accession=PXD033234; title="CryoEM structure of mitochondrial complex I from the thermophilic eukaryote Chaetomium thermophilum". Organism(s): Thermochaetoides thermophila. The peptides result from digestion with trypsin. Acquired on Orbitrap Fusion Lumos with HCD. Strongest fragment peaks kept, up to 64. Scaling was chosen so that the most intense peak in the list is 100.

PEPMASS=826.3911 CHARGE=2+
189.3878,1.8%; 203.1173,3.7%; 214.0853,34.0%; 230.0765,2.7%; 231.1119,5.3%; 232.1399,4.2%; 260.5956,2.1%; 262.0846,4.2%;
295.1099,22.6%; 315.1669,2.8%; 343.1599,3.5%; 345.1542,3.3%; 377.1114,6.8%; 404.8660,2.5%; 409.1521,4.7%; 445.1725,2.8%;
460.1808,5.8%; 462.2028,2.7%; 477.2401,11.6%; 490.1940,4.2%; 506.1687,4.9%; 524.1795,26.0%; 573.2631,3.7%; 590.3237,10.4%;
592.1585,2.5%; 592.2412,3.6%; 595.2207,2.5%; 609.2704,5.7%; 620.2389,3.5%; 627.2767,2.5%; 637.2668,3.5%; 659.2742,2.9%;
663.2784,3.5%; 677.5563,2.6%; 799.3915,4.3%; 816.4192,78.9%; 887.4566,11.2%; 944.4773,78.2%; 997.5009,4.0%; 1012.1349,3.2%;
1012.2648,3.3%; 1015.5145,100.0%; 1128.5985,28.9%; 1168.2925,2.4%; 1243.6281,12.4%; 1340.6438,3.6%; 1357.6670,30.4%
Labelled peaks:
y2 +GR 232.1399
y5 +GST 477.2401
y6 +L 590.3237
y8 +PE 816.4192
y9 +A 887.4566
y10 +G 944.4773
y11 +A 1015.5145
y12 +I 1128.5985
y13 +D 1243.6281
y14 +N 1357.6670
b2 +FM(+15.99) 295.1099
b3 +N 409.1521
b4 +D 524.1795
b5 +I 637.2668
y8-NH3 799.3915
y11-H2O 997.5009
y14-NH3 1340.6438
b2-CH4SO 231.1119
b3-CH4SO 345.1542
b4-CH4SO 460.1808
b4-H2O 506.1687
b5-CH4SO 573.2631
b5-NH3 620.2389
a5 609.2704
int. ND 230.0765
int. M(+15.99)N 262.0846
int. NDI 343.1599
int. M(+15.99)ND 377.1114
int. M(+15.99)NDI 490.1940
Peptide matches: {"FM(+15.99)NDIAGAPELGSTGR": "confident"}
Calculated mass: 1650.7672 Da
Error: +0.3 ppm
Share of listed intensity explained: 86%
Backbone bonds with an ion: 10 of 15
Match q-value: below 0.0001
Source protein: NADH-ubiquinone oxidoreductase 78 kDa subunit, mitochondrial (CTHT_0005960, G0RYA1)
Residues: 197-212
Organism: Chaetomium thermophilum
Order not fixed by the main ion series: F1-M2, P9-E10, G12-T14, G15-R16